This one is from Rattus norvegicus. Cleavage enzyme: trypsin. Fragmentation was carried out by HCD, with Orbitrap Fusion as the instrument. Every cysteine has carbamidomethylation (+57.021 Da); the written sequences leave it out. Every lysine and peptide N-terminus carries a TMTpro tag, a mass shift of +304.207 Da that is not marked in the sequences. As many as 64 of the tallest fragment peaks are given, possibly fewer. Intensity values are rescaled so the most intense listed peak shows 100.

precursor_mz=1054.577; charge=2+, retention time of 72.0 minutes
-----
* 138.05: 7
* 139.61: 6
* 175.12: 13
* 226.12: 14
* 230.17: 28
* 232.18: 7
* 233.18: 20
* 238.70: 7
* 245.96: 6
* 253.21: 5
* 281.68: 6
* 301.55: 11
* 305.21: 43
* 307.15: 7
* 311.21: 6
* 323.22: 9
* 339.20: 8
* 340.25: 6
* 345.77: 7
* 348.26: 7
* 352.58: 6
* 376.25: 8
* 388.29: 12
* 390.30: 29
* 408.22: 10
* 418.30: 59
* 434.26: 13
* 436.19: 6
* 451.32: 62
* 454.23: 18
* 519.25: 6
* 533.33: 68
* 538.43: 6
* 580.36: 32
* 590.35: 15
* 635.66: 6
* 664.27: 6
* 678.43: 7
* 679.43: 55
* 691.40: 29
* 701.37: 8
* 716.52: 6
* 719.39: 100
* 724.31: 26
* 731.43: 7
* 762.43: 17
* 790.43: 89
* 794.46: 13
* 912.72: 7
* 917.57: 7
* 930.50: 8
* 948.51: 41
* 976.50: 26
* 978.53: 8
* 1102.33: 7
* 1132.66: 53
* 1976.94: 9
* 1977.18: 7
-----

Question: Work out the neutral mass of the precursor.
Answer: The expression (m/z − 1.00728) × 2 evaluates to 2107.139 Da.

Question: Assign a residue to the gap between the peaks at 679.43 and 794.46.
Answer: Peak-to-peak difference 115.03; matches aspartate (D), residue mass 115.03.

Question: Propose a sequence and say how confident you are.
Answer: LDGEAWPGALDVEK
Estimated confidence: 0.99

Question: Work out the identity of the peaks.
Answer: y1 +K (451.32), y2 +E (580.36), y3 +V (679.43), y4 +D (794.46), y8 (1132.66), b1 +L (418.30), b2 +D (533.33), b3 +G (590.35), b4 +E (719.39), b5 +A (790.43), b6 +W (976.50), b4-H2O (701.37), a1 (390.30), a4 (691.40), a5 (762.43), a6 (948.51), int(PGA) (226.12), int(PGAL) (339.20), int(PGALD) (454.23), cleaved tag (305.21)

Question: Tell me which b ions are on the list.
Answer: b1, b2, b3, b4, b5 and b6.

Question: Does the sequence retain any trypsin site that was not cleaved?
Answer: Missed cleavages: none.

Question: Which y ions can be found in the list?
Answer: y1, y2, y3, y4 and y8.

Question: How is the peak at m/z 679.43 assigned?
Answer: m/z 679.43 is due to y3, that is, the last 3 residues (VEK), charge 1+.